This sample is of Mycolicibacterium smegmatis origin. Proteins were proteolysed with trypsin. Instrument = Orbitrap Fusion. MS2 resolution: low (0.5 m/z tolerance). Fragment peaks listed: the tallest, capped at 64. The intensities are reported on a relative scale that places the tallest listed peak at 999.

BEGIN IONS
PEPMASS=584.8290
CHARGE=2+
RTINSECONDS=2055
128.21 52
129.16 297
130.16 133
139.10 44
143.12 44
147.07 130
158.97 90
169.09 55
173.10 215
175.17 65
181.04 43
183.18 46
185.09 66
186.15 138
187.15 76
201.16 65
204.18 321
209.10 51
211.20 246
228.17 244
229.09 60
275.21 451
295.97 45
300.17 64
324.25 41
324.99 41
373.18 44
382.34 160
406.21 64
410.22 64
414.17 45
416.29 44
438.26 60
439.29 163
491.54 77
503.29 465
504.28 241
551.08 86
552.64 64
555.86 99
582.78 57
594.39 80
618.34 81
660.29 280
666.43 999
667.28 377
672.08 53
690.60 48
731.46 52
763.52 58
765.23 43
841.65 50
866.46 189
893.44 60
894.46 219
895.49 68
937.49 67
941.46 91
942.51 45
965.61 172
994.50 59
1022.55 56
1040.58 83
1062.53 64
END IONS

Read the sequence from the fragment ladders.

Precursor at m/z 584.8290 and 2+, hence neutral mass 1167.643 Da.

Take water plus a proton (19.018) as the start and read the y series from the C-terminus:
y1 147.07: +128.05 = K/Q
y2 204.18: +57.11 = G
y3 275.21: +71.03 = A
y4 406.21: +131.00 = M
y5 503.29: +97.08 = P
y6 618.34: +115.05 = D
y7 731.46: +113.12 = L/I
y9 941.46: +210.00 = a gap that fits L/I + P (order open)
From the last y ion to the whole peptide (MH+): 227.19 = a gap that fits A + R, or K/Q + V, or L/I + N (order open)

b series read N-terminus first; origin at a proton (1.007):
b2 228.17: +227.16 = a gap that fits A + R, or K/Q + V, or L/I + N (order open)
b4 438.26: +210.09 = a gap that fits L/I + P (order open)
b6 666.43: +228.17 = a gap that fits D + L/I, or E + V, or M + P, or N + N (order open)
b7 763.52: +97.09 = P
b8 894.46: +130.94 = M
b9 965.61: +71.15 = A
b10 1022.55: +56.94 = G
Subtracting water and the last b ion from MH+: 128.09 = K/Q

These singly charged ions give only part of the sequence: [227.16][210.09]LDPMAG(K/Q). L is written for L/I.

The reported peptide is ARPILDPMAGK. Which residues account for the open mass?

The gap of 227.16 is AR, calculated 227.138.
The gap of 210.09 is PI, calculated 210.137.
The peptide's calculated mass is 1167.643 Da.

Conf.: 0.99
Fragment annotation:
m/z 147.07: y1
m/z 204.18: y2
m/z 275.21: y3
m/z 406.21: y4
m/z 503.29: y5
m/z 618.34: y6
m/z 731.46: y7
m/z 941.46: y9
m/z 228.17: b2
m/z 438.26: b4
m/z 666.43: b6
m/z 763.52: b7
m/z 382.34: b7 2+
m/z 894.46: b8
m/z 965.61: b9
m/z 1022.55: b10
m/z 129.16: y1-H2O
m/z 186.15: y2-H2O
m/z 211.20: b2-NH3
m/z 410.22: a4
m/z 667.28: b6 13C
m/z 895.49: b8 13C
m/z 942.51: y9 13C